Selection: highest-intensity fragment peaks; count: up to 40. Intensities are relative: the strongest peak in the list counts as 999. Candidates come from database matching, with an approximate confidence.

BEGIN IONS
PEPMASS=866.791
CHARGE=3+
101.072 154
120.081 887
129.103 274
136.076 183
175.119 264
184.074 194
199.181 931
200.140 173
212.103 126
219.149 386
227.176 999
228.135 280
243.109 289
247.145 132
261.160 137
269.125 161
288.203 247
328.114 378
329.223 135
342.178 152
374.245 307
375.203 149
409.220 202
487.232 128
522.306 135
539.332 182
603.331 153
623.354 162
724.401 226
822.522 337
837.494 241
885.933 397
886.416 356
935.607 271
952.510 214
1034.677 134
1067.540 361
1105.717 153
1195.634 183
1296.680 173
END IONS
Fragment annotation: y1 +R (175.119); y3 +FS (409.220); y4 +I (522.306); y5 +T (623.354); y6 +T (724.401); y8 +DL (952.510); y9 +D (1067.540); y10 +K (1195.634); y11 +T (1296.680); y15(2+) (885.933); b2 +IL (227.176); b3 +F (374.245); a2 (199.181); VQ-CO internal (200.140); FV-CO internal (219.149); VQ internal (228.135); QN internal (243.109); FV internal (247.145); LF internal (261.160); PDD internal (328.114); VQN internal (342.178); FVQ internal (375.203); Imm-Q (101.072); Imm-F (120.081)
Peptide call: ILFVQNLPDDFTKDDLTTIFSR
Match confidence: 99%
Modified residues: none
Monoisotopic mass: 2597.3377 Da
Share of listed intensity explained: 70%
Cleavages seen: 12 of 21
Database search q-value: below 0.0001
Protein: Small nuclear ribonucleoprotein U (NCU08034, Q7SAK7)
Position in protein: 173-194
Organism: Neurospora crassa
Residues the ladder does not order: V4-L7, P8-F11, D15-L16, F20-S21

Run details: Sampled organism(s): Neurospora crassa. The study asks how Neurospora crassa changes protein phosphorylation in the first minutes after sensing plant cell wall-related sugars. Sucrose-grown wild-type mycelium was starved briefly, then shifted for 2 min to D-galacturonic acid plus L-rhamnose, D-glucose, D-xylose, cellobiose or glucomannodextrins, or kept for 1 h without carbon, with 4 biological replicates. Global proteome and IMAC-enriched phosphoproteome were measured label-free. Mycelia lysed, reduced, alkylated, trypsin digested, C18 desalted; 200 µg peptides enriched for phosphopeptides by Fe3+-NTA IMAC; label-free LC-MS/MS on Q Exactive (HF) for global and phospho-proteome. Experimental condition: strain: FGSC 2489; genotype: wild type; medium: Vogel's salts, pre-grown on 2% sucrose; treatment: D-galacturonic acid + L-rhamnose; dose: 1 mM each; time: 2 minute. The enzyme used for digestion was trypsin.